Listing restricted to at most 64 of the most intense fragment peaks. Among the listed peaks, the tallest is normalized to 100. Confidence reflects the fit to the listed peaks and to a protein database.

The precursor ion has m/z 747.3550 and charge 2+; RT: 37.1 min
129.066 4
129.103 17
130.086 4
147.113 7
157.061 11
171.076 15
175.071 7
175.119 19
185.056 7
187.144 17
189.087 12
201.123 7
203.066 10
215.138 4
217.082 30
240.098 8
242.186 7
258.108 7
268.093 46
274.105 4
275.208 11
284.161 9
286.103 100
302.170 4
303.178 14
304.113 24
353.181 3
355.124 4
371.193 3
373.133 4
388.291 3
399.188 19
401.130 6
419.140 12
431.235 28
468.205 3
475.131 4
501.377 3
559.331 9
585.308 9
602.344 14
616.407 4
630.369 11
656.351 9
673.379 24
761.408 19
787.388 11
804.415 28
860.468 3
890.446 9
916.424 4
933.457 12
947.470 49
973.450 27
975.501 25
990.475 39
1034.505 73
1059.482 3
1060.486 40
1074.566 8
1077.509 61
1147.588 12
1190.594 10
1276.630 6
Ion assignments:
171.076	internal ST-H2O
175.071	a2
175.119	y1
185.056	b2-H2O
187.144	internal TL-CO
189.087	internal ST
201.123	internal LS
203.066	b2
215.138	internal TL
274.105	internal SGE
284.161	internal STL-H2O
286.103	b3-H2O
302.170	internal STL
303.178	y2
304.113	b3
399.188	b4-H2O
431.235	y3
585.308	y4-NH3
656.351	y5-NH3
673.379	y5
787.388	y6-NH3
804.415	y6
916.424	y7-NH3
933.457	y7
973.450	y8-NH3
990.475	y8
1060.486	y9-NH3
1077.509	y9
1190.594	y10
Top hit: DSTLSGEMAK(+43.01)QQR
Match confidence: 90%
Elemental formula: C58H100N20O24S | Mass error: +1.0 ppm | Matched intensity: 56% | Backbone bonds with an ion: 10 of 12 | Source protein: F-actin cross-linking protein (DPMN_090261, A0A9D4KXE1) | Protein positions: 613-625 | Species: Dreissena polymorpha | Precursor neutral mass: 1492.695 Da | Order not shown by the fragments: D1-S2, A9-K10

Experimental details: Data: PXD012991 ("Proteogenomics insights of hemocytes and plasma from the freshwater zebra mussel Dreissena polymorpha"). Sample species: Dreissena polymorpha. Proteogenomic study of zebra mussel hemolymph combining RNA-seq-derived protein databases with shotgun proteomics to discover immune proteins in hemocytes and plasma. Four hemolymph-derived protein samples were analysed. The peptides result from digestion with trypsin. Tandem mass spectra were obtained on Q Exactive.